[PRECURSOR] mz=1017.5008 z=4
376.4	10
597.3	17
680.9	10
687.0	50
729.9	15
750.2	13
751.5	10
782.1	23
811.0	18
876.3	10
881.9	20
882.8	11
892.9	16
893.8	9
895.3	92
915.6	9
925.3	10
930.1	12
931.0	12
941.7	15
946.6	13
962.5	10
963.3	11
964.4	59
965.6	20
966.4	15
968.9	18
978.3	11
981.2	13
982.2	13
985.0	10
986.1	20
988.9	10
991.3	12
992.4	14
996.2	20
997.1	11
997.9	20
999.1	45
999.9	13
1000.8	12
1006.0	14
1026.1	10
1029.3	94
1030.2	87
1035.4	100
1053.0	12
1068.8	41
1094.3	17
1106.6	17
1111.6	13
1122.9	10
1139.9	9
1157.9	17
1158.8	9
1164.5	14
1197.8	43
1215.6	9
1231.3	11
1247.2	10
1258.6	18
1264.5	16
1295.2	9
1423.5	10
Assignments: y1+ 376.4 | y12++ 782.1 | y14++ 895.3 | y16++ 981.2 | y17++ 1029.3 | y17+++ 687.0 | y18++ 1094.3 | y18+++ 729.9 | y20++ 1215.6 | y20+++ 811.0 | b8+ 1035.4 | b11+ 1423.5 | b19++ 1139.9 | b9-H2O+ 1164.5
Hits: {"DFETLENWM[Oxidation]LQTLNEEPATPEPEAEPPRAPELK[TMT6plex]": "90%"}
Mods: oxidation on M9 and a TMT 6/10/11-plex tag on K33
Bond coverage: 9 of 32
From protein: Thioredoxin domain-containing protein 5 (Txndc5, Q91W90)
Position in protein: 142-174
Neutral mass: 4065.974 Da
Order not shown by the fragments: D1-W8, M9-Q11, T12-L13, N14-E15, A18-T19, P20-E21, P22-L32

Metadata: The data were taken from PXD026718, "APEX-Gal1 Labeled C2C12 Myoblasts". Sample from Mus musculus. Enzyme: trypsin. Instrument: Orbitrap Fusion, CID. MS2 resolution: low (0.5 m/z tolerance).